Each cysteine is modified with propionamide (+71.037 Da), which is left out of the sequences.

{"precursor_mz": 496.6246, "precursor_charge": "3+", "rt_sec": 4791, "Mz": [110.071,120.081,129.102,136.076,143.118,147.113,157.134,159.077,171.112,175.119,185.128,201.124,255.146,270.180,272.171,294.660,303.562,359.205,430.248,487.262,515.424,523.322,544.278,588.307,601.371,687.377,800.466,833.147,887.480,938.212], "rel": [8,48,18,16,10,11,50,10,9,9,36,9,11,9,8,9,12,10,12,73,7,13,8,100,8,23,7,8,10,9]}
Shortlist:
1. ALVGLFSLVTGASPR | confident
Chemical formula: C68H114N18O19 | Precursor mass error: +0.8 ppm | Matched intensity: 77% | Bonds covered: 9 of 14 | Protein: Glutamine-dependent NAD(+) synthetase (NADSYN1, Q3ZBF0) | Protein positions: 453-467 | Species: Bos taurus | Residues the ladder does not order: A1-L2, V3-F6, G11-A12
Labelled peaks:
- imm F, 120.081
- internal GL-CO, 143.118
- a2, 157.134
- internal TG, 159.077
- internal GL, 171.112
- y1, 175.119
- b2, 185.128
- internal SL, 201.124
- y2-NH3, 255.146
- internal LVG, 270.180
- y2, 272.171
- y6++, 294.660
- y3, 359.205
- y5, 487.262
- y6, 588.307
- b6, 601.371
- y7, 687.377
- y8, 800.466

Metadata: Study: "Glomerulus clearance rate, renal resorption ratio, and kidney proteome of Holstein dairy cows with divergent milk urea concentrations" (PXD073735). The sample was sourced from Bos taurus. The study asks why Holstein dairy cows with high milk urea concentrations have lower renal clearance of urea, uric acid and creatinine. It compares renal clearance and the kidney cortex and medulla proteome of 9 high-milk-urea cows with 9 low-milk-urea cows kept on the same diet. Sample conditions: strain: German Holstein; material: kidney cortex and medulla; medium: total mixed ration, 15% crude protein. Digestion of the proteins employed trypsin. Instrument for these spectra: Q Exactive HF.